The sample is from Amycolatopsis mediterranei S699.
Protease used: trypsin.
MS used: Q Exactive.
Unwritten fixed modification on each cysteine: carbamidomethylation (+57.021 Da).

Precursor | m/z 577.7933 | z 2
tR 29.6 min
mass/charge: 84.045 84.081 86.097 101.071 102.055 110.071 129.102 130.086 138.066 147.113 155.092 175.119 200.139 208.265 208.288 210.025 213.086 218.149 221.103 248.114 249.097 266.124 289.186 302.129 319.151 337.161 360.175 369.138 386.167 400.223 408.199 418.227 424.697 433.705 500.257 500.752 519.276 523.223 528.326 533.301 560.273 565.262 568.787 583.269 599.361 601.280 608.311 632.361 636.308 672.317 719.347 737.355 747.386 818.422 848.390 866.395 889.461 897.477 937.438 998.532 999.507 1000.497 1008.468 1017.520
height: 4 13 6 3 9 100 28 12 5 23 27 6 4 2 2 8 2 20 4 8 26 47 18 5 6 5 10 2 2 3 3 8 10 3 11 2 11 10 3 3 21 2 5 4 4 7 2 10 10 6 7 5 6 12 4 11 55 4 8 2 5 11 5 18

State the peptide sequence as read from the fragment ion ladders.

The precursor, m/z 577.7933 with charge state 2+, has neutral mass 1153.572 Da.

y series from the C-terminal end, starting value H2O + H+ (19.018):
y1 147.113: +128.095 = K
y2 218.149: +71.036 = A
y3 289.186: +71.037 = A
y4 418.227: +129.041 = E
y5 519.276: +101.049 = T
y6 632.361: +113.085 = L/I
y7 747.386: +115.025 = D
y8 818.422: +71.036 = A
y9 889.461: +71.039 = A
y10 1017.520: +128.059 = Q
What remains between the final y ion and the whole peptide (MH+)? 137.06 = H

Starting from a proton (1.007), the b series reads from the N-terminus:
b2 266.124: +265.117 = a gap that fits H + Q (order open)
b3 337.161: +71.037 = A
b4 408.199: +71.038 = A
b5 523.223: +115.024 = D
b6 636.308: +113.085 = L/I
b7 737.355: +101.047 = T
b8 866.395: +129.040 = E
b9 937.438: +71.043 = A
b10 1008.468: +71.030 = A
Remainder from the last b ion to MH+ minus water: 128.10 = K

The spectrum matches HQAADITEAAK, whose calculated mass is 1153.573 Da. Caveat: nothing in these steps tells L from I.

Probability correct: 0.99
Assignments: 84.045 E-18 immonium, 84.081 K-17 immonium, 86.097 L/I immonium, 101.071 Q immonium, 102.055 E immonium, 110.071 H immonium, 129.102 y1-18, 130.086 y1-17, 147.113 y1, 200.139 y2-18, 218.149 y2, 248.114 b2-18, 249.097 b2-17, 266.124 b2, 289.186 y3, 319.151 b3-18, 337.161 b3, 360.175 b7-18^2, 386.167 internal QAAD, 400.223 y4-18, 408.199 b4, 418.227 y4, 424.697 b8-18^2, 433.705 b8^2, 500.257 y10-18^2, 500.752 y10-17^2, 519.276 y5, 523.223 b5, 568.787 p-18^2, 608.311 a6, 632.361 y6, 636.308 b6, 719.347 b7-18, 737.355 b7, 747.386 y7, 818.422 y8, 848.390 b8-18, 866.395 b8, 889.461 y9, 937.438 b9, 999.507 y10-18, 1000.497 y10-17, 1008.468 b10, 1017.520 y10